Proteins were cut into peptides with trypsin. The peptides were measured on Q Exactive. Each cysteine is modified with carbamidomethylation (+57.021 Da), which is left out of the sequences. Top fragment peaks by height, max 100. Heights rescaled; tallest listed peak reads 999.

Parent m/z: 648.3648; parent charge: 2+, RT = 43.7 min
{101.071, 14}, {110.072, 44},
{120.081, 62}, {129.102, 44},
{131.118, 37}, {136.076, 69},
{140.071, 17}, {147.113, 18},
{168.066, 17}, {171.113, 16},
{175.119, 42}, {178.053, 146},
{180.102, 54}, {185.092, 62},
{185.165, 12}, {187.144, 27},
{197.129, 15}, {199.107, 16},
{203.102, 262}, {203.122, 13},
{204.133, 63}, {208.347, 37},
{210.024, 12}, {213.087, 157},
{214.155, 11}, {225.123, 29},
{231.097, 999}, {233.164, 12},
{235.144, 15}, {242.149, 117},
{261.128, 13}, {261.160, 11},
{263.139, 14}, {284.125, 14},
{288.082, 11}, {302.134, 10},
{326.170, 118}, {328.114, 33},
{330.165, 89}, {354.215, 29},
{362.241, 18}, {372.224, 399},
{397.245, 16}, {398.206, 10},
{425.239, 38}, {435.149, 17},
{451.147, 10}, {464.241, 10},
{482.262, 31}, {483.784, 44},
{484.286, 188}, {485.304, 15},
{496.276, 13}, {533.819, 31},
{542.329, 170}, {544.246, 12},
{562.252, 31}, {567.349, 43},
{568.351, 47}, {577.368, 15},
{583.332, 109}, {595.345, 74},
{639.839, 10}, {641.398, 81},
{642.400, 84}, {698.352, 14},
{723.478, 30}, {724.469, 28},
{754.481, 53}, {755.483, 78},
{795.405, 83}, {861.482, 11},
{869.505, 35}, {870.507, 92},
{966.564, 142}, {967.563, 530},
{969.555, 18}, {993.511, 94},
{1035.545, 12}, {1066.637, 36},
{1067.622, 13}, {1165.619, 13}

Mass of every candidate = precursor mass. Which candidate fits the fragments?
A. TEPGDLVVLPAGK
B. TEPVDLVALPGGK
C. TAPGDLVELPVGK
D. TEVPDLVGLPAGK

D; TEVPDLVGLPAGK.

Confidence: 99%
Labelled peaks: 147.113 -> y1; 204.133 -> y2; 372.224 -> y4; 485.304 -> y5; 542.329 -> y6; 641.398 -> y7; 754.481 -> y8; 869.505 -> y9; 966.564 -> y10; 483.784 -> y10^2; 231.097 -> b2; 330.165 -> b3; 129.102 -> y1-18; 354.215 -> y4-18; 213.087 -> b2-18; 203.102 -> a2; 171.113 -> int(GL); 197.129 -> int(VP); 326.170 -> int(EVP); 425.239 -> int(VPDL); 482.262 -> int(PDLVG); 595.345 -> int(PDLVGL)
Probably mixed in: IQIFGDDYPTPDHTAVR (3+), giving 175.119 -> y1; 242.149 -> b2; 583.332 -> y5; 698.352 -> y6; 795.405 -> y7; 993.511 -> y9